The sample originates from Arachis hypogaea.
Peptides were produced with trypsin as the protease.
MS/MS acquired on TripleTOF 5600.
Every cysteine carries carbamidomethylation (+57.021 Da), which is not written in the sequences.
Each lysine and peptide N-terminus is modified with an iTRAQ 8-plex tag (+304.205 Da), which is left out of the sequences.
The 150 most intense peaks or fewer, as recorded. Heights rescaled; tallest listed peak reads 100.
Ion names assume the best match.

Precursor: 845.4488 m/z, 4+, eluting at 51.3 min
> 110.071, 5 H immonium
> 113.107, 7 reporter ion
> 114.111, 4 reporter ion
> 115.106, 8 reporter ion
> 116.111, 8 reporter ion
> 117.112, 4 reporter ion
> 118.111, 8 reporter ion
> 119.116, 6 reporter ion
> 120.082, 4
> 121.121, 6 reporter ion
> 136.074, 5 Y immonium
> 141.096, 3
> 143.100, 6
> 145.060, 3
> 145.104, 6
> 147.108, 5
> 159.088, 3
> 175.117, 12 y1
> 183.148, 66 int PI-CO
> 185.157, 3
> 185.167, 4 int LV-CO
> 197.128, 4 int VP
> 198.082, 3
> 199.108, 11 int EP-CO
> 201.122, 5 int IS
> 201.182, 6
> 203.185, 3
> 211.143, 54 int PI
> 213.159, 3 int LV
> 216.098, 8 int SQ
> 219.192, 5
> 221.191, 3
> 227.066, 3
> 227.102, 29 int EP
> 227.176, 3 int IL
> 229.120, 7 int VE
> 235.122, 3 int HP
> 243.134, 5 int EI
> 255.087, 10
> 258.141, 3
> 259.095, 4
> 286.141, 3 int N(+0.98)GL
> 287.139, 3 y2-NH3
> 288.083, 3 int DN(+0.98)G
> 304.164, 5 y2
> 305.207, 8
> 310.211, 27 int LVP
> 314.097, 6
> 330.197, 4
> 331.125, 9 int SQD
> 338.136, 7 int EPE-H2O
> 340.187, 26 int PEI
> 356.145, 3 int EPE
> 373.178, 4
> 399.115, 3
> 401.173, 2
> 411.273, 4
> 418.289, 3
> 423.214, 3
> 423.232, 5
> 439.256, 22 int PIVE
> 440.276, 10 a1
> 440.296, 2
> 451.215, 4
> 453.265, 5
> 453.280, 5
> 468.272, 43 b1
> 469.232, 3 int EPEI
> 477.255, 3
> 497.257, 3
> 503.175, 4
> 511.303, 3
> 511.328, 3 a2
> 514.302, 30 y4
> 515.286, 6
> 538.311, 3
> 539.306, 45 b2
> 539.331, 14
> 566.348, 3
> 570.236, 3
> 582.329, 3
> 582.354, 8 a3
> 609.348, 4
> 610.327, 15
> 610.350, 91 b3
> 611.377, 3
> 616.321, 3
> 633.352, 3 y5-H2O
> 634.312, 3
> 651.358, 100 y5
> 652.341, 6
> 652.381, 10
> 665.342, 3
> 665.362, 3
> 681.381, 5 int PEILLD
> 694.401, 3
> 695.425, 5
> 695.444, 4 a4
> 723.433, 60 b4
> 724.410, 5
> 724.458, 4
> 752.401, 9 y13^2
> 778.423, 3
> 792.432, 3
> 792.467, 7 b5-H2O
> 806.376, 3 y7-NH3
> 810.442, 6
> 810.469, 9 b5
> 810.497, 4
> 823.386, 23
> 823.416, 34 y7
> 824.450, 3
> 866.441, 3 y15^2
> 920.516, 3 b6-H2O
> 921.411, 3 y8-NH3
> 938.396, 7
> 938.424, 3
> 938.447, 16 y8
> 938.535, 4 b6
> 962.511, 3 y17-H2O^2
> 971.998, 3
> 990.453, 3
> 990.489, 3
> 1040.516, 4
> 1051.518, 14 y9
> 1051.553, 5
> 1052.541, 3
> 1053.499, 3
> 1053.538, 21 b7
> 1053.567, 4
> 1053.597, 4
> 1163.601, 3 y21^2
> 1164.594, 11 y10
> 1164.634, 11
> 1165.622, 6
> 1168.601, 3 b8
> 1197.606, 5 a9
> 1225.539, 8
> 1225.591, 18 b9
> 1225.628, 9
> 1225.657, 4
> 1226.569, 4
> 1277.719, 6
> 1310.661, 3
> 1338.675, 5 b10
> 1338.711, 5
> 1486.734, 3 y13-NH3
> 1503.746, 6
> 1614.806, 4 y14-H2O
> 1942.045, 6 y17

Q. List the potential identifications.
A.
1) YAAISQDN(+0.98)GLVPIVEPEILLDGDHPIER [95%]